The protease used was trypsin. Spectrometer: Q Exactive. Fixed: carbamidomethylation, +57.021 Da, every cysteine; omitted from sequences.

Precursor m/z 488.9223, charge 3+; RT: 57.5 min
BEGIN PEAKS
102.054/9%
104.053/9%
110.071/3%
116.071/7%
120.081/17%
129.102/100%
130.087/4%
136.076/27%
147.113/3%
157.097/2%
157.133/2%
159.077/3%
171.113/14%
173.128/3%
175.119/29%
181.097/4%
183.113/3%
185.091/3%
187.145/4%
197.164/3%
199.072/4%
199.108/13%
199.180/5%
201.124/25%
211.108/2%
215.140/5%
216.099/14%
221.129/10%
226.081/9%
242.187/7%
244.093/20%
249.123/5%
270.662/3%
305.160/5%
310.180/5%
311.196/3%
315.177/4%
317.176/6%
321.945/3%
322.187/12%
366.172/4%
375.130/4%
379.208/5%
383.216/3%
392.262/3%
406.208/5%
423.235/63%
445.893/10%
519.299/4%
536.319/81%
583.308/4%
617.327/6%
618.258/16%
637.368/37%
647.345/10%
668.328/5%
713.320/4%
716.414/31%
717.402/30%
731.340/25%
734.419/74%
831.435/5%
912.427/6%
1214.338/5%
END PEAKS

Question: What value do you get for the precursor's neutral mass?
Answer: It comes to 1463.745 Da, via (m/z − 1.00728) × 3.

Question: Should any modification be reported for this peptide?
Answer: No modification to report.

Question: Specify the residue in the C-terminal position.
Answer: R, that is, arginine.

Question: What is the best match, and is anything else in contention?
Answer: IKNEMDPTLTFR
Match probability: 95%
Not ruled out: none found

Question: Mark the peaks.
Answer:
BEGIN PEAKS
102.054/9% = E immonium
104.053/9% = M immonium
110.071/3% = ?
116.071/7% = ?
120.081/17% = F immonium
129.102/100% = ?
130.087/4% = ?
136.076/27% = ?
147.113/3% = ?
157.097/2% = ?
157.133/2% = ?
159.077/3% = ?
171.113/14% = int PT-CO
173.128/3% = ?
175.119/29% = y(1)
181.097/4% = int PT-H2O
183.113/3% = ?
185.091/3% = ?
187.145/4% = int TL-CO
197.164/3% = ?
199.072/4% = ?
199.108/13% = int PT
199.180/5% = ?
201.124/25% = ?
211.108/2% = ?
215.140/5% = int TL
216.099/14% = int NE-CO
221.129/10% = int TF-CO
226.081/9% = int NE-H2O
242.187/7% = b(2)
244.093/20% = int NE
249.123/5% = int TF
270.662/3% = ?
305.160/5% = y(2)-NH3
310.180/5% = y(5)-H2O(2+)
311.196/3% = ?
315.177/4% = ?
317.176/6% = ?
321.945/3% = ?
322.187/12% = y(2)
366.172/4% = b(6)(2+)
375.130/4% = ?
379.208/5% = ?
383.216/3% = ?
392.262/3% = ?
406.208/5% = y(3)-NH3
423.235/63% = y(3)
445.893/10% = ?
519.299/4% = y(4)-NH3
536.319/81% = y(4)
583.308/4% = ?
617.327/6% = ?
618.258/16% = ?
637.368/37% = y(5)
647.345/10% = ?
668.328/5% = ?
713.320/4% = b(6)-H2O
716.414/31% = y(6)-H2O
717.402/30% = ?
731.340/25% = b(6)
734.419/74% = y(6)
831.435/5% = y(7)-H2O
912.427/6% = ?
1214.338/5% = ?
END PEAKS

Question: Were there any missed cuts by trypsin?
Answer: 1 missed, following K2.

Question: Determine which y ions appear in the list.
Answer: y1, y2, y3, y4, y5 and y6.

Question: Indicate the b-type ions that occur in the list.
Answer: b2 and b6.

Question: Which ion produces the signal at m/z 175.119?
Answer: The peak at m/z 175.119 is assigned to y(1), which represents the last residue (R), charge 1+.